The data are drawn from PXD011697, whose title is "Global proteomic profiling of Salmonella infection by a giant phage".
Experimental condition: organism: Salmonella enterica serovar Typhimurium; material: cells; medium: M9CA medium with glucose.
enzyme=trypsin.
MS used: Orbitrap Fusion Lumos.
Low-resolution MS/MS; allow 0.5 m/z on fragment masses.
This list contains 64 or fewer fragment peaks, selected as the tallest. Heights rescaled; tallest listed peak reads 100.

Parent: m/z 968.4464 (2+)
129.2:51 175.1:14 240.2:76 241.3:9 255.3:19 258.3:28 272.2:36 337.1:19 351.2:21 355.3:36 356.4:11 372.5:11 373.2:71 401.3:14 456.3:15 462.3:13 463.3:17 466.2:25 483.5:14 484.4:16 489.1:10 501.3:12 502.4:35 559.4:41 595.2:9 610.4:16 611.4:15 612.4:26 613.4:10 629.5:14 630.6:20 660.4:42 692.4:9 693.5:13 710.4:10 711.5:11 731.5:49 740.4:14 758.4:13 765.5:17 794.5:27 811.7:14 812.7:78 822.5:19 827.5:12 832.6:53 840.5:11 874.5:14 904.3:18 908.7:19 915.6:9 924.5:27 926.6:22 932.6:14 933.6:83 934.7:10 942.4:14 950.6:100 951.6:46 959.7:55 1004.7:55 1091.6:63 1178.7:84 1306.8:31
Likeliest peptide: EKDEQQSSATTATGETPR
ID confidence: 0.99
Mods: none
Mass error: -1.8 ppm
Precursor neutral mass: 1934.878 Da
Order not fixed by the main ion series: D3-Q5, E15-T16, P17-R18
Peak identities:
240.2: b2-H2O
255.3: y2-NH3
258.3: b2
272.2: y2
355.3: b3-H2O
356.4: b3-H2O M+1
373.2: b3 or y3
484.4: b4-H2O or y4-H2O
502.4: y4
559.4: y5
612.4: b5-H2O
660.4: y6
731.5: y7
740.4: b6-H2O
758.4: b6
827.5: b7-H2O
832.6: y8
904.3: y17^2
915.6: b8-NH3 or y9-H2O
932.6: b8
933.6: y9
934.7: y9 M+1
959.7: prec-H2O^2
1004.7: y10
1091.6: y11
1178.7: y12
1306.8: y13